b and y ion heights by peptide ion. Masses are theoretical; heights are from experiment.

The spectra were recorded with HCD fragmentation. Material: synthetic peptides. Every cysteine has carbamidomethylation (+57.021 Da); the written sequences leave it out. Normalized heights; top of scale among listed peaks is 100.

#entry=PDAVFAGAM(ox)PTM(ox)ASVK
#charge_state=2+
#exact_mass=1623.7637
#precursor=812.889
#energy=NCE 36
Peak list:
    147.1128|4 y(1)
    213.0870|48 b(2)
    246.1812|1 y(2)
    284.1241|100 b(3)
    333.2133|4 y(3)
    383.1925|21 b(4)
    404.2504|5 y(4)
    530.2609|4 b(5)
    551.2858|3 y(5)
    601.2980|2 b(6)
    652.3334|1 y(6)
    658.3195|1 b(7)
    729.3566|2 b(8)
    749.3862|18 y(7)
    876.3920|2 b(9)
    1024.4802|5 y(10)
    1095.5173|3 y(11)
    1242.5857|3 y(12)
//

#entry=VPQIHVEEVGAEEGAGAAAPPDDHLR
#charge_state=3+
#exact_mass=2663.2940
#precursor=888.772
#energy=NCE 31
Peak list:
    175.1190|11 y(1)
    197.1284|3 b(2)
    288.2030|2 y(2)
    325.1870|4 b(3)
    376.6879|6 y(6)^2
    425.2143|51 y(7)^2
    425.2619|11 y(3)
    438.2711|2 b(4)
    460.7329|4 y(8)^2
    466.7455|2 b(8)^2
    496.2514|1 y(9)^2
    540.2889|10 y(4)
    544.7904|7 b(10)^2
    560.2807|2 y(11)^2
    575.3300|7 b(5)
    580.3090|6 b(11)^2
    595.7993|3 y(12)^2
    624.3100|2 y(13)^2
    644.8303|10 b(12)^2
    655.3158|5 y(5)
    674.3984|7 b(6)
    688.8313|5 y(14)^2
    709.3515|7 b(13)^2
    737.8622|13 b(14)^2
    752.3686|24 y(6)
    753.3526|6 y(15)^2
    773.3808|7 b(15)^2
    788.8712|2 y(16)^2
    801.8915|13 b(16)^2
    803.4410|5 b(7)
    817.3819|2 y(17)^2
    837.4101|4 b(17)^2
    849.4213|100 y(7)
    920.4584|31 y(8)
    932.4836|16 b(8)
    991.4955|28 y(9)
    1031.5520|12 b(9)
    1062.5327|9 y(10)
    1088.5735|6 b(10)
    1114.0223|3 y(22)^2
    1119.5542|18 y(11)
    1159.6106|9 b(11)
    1190.5913|4 y(12)
    1247.6127|5 y(13)
    1288.6532|5 b(12)
    1376.6553|4 y(14)
    1417.6958|4 b(13)
    1474.7173|3 b(14)
    1815.8872|2 b(19)
//

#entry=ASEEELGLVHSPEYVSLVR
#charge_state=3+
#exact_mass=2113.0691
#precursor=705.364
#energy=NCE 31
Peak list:
    159.0764|28 b(2)
    175.1190|12 y(1)
    274.1874|3 y(2)
    287.1896|2 y(5)^2
    288.1190|12 b(3)
    387.2714|4 y(3)
    417.1616|12 b(4)
    474.3035|24 y(4)
    481.7689|6 y(8)^2
    525.2849|2 y(9)^2
    546.2042|10 b(5)
    573.3719|15 y(5)
    593.8144|45 y(10)^2
    643.3486|20 y(11)^2
    659.2883|3 b(6)
    699.8906|12 y(12)^2
    716.3098|3 b(7)
    728.4014|100 y(13)^2
    736.4352|19 y(6)
    784.9434|62 y(14)^2
    829.3938|2 b(8)
    849.4647|46 y(15)^2
    865.4778|8 y(7)
    913.9860|57 y(16)^2
    962.5306|78 y(8)
    970.4860|7 b(18)^2
    978.5073|31 y(17)^2
    1022.0233|10 y(18)^2
    1049.5626|55 y(9)
    1186.6215|37 y(10)
    1285.6899|7 y(11)
    1378.6486|2 b(13)
//

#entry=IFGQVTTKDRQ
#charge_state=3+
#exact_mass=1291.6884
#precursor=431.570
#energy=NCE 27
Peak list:
    147.0764|2 y(1)
    261.1598|5 b(2)
    273.6534|1 y(4)^2
    303.1775|4 y(2)
    318.1812|1 b(3)
    324.1772|1 y(5)^2
    374.7010|4 y(6)^2
    418.2045|5 y(3)
    424.2352|9 y(7)^2
    446.2398|1 b(4)
    488.2645|5 y(8)^2
    516.7753|86 y(9)^2
    546.2994|5 y(4)
    590.3094|100 y(10)^2
    647.3471|8 y(5)
    748.3948|19 y(6)
    847.4632|9 y(7)
    975.5218|1 y(8)
    1032.5432|1 y(9)
//

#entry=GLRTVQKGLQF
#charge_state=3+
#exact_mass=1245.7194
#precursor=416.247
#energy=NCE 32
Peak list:
    166.0863|100 y(1)
    171.1128|18 b(2)
    214.6344|2 b(4)^2
    264.1686|3 b(5)^2
    327.2139|19 b(3)
    392.2454|10 b(7)^2
    410.2398|15 y(7)^2
    420.7561|43 b(8)^2
    428.2616|26 b(4)
    477.2982|26 b(9)^2
    527.3300|39 b(5)
    538.8142|2 y(9)^2
    541.3275|4 b(10)^2
    592.3453|6 y(5)
    655.3886|67 b(6)
    720.4039|3 y(6)
    783.4835|17 b(7)
    840.5050|6 b(8)
//

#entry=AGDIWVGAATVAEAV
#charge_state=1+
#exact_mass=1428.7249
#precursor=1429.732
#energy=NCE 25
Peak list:
    543.2562|35 b(5)
    642.3246|84 b(6)
    699.3461|38 b(7)
    770.3832|100 b(8)
    788.4149|13 y(9)
    841.4203|93 b(9)
    887.4833|17 y(10)
    942.4680|63 b(10)
    1041.5364|64 b(11)
    1112.5735|47 b(12)
    1241.6161|39 b(13)
    1312.6532|33 b(14)
//